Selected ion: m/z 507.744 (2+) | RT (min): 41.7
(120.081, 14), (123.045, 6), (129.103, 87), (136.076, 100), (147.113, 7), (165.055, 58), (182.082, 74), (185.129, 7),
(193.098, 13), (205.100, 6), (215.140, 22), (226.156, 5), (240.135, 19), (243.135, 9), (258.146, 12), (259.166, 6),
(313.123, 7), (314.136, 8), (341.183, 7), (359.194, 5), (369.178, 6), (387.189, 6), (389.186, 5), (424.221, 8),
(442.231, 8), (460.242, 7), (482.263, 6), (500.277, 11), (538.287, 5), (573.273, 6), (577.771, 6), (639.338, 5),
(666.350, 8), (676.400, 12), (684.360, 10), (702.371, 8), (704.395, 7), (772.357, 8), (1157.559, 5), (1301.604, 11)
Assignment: LEKETTMY
How sure: 99%
Elemental formula: C44H71N9O16S | Monoisotopic mass: 1013.4739 Da | Bonds covered: 4 of 7 | Protein match: Alpha-taxilin (TXLNA, P40222) | Observed mass: 1013.473 Da | Residues whose order the peaks leave open: L1-E2, K3-E4
Fragment annotation:
(120.081, 14) [n/a], (123.045, 6) [n/a], (129.103, 87) [n/a], (136.076, 100) [imm(Y)], (147.113, 7) [n/a], (165.055, 58) [n/a], (182.082, 74) [y1], (185.129, 7) [n/a],
(193.098, 13) [n/a], (205.100, 6) [n/a], (215.140, 22) [a2], (226.156, 5) [n/a], (240.135, 19) [int EK-H2O], (243.135, 9) [b2], (258.146, 12) [int EK], (259.166, 6) [n/a],
(313.123, 7) [y2], (314.136, 8) [n/a], (341.183, 7) [int KET-H2O], (359.194, 5) [int KET], (369.178, 6) [int EKE-H2O], (387.189, 6) [int EKE], (389.186, 5) [n/a], (424.221, 8) [n/a],
(442.231, 8) [n/a], (460.242, 7) [int KETT], (482.263, 6) [b4-H2O], (500.277, 11) [b4], (538.287, 5) [n/a], (573.273, 6) [n/a], (577.771, 6) [n/a], (639.338, 5) [n/a],
(666.350, 8) [n/a], (676.400, 12) [n/a], (684.360, 10) [b6-H2O], (702.371, 8) [b6], (704.395, 7) [n/a], (772.357, 8) [y6], (1157.559, 5) [n/a], (1301.604, 11) [n/a]

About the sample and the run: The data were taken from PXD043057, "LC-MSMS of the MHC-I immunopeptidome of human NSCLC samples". The sample was taken from Homo sapiens. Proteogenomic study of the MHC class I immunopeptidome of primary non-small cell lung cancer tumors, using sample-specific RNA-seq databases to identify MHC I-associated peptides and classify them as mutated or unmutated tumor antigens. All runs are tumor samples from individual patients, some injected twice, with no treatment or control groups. Sample details: material: lung tumor tissue; clinical group: non-small cell lung carcinoma; extract: MHC class I immunoprecipitation (W6/32), eluted peptides. The peptides under study were measured in the absence of a protease digestion step. Note that the instrument was orbitrap.